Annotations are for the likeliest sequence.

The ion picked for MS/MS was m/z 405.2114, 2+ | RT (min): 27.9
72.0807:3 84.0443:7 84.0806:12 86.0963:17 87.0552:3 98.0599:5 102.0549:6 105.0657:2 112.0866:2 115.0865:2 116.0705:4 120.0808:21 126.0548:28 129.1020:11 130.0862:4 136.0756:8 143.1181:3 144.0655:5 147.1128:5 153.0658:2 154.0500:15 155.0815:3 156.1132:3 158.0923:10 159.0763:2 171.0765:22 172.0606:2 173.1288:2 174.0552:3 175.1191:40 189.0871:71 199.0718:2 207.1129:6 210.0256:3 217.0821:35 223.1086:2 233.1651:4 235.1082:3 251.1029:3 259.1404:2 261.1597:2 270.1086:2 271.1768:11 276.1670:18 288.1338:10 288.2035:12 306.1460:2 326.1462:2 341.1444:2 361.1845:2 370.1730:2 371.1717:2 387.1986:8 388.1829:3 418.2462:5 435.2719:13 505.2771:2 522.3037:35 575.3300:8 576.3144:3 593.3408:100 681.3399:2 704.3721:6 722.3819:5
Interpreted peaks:
* 84.04 = imm E-H2O
* 86.10 = imm L/I
* 102.05 = imm E
* 112.09 = imm R-NH3
* 120.08 = imm F
* 158.09 = y1-NH3+
* 159.08 = int. AS
* 175.12 = y1+
* 189.09 = a2+
* 199.07 = b2-H2O+
* 207.11 = int. SF-CO
* 217.08 = b2+
* 233.17 = int. FL-CO
* 235.11 = int. SF
* 261.16 = int. FL
* 270.11 = b3-H2O+
* 271.18 = y2-NH3+
* 288.13 = int. ASF-H2O
* 288.20 = y2+
* 306.15 = int. ASF
* 418.25 = y3-NH3+
* 435.27 = y3+
* 505.28 = y4-NH3+
* 522.30 = y4+
* 575.33 = y5-H2O+
* 576.31 = y5-NH3+
* 593.34 = y5+
* 704.37 = y6-H2O+
* 722.38 = y6+
Peptide candidates:
1) SEASFLR, probability 99%
Calculated mass: 808.4079 Da; Taxon: Pisum sativum

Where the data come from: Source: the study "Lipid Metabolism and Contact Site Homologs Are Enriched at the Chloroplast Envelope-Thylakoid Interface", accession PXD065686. The sample was sourced from Lathyrus oleraceus. Sample details: material: chloroplast membrane fraction; extract: sucrose gradient membrane fraction, in-gel tryptic digest. enzyme=trypsin. MS instrument: Orbitrap Eclipse.